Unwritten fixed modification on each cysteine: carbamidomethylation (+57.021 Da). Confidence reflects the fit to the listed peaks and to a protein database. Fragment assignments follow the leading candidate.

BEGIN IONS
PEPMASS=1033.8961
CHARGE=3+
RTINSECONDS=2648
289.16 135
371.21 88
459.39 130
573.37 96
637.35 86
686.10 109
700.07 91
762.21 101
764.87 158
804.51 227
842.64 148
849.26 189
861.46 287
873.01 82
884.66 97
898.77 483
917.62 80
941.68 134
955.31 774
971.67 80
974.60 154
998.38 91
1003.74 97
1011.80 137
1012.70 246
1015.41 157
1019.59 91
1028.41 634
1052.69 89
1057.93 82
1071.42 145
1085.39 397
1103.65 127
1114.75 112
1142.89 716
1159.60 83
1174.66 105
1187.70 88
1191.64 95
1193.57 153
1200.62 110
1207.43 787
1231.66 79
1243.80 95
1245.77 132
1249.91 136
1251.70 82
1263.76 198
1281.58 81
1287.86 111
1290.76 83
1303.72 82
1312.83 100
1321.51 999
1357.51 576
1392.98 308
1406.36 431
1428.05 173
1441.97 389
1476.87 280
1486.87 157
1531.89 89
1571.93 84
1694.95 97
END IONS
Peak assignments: y(3) at 289.16, y(5) at 459.39, y(11) at 1191.64, y(15) at 1571.93, y(20)++ at 1057.93, y(24)+++ at 873.01, b(13)++ at 764.87, b(15)++ at 849.26, b(16)++ at 898.77, b(17)++ at 955.31, b(17)+++ at 637.35, b(19)++ at 1085.39, b(20)++ at 1142.89, b(20)+++ at 762.21, b(21)++ at 1207.43, b(22)++ at 1263.76, b(23)++ at 1321.51, b(25)++ at 1406.36, b(26)++ at 1441.97, y(4)-NH3 at 371.21, y(11)-NH3 at 1174.66, b(14)-H2O++ at 804.51, b(18)-H2O++ at 1019.59
Possible identities:
  LVRDLFELAGEREPAVIFIDEIDAVAAK, probability 99%
Formula: C141H227N35O43
Mass error: +0.4 ppm
Share of listed intensity explained: 52%
Backbone bonds with an ion: 13 of 27
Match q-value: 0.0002
Precursor neutral mass: 3098.666 Da
Residues the ladder does not order: L1-D4, L5-L8, A9-E13, P14-A15, F18-I19, A24-V25, A27-K28

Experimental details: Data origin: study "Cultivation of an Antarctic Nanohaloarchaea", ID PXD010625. Experimental condition: run type: fraction series; organism: Candidatus Nanohaloarchaeum antarcticus with Halorubrum lacusprofundi (enrichment co-culture); material: cells (whole cell protein extract); extract: SDS-PAGE gel slice, in-gel trypsin digest; fraction: gel slice 52-95 kDa. Enzymatic digestion was performed using trypsin. The instrument used was Orbitrap Fusion Lumos. Low-resolution MS/MS; allow 0.5 m/z on fragment masses.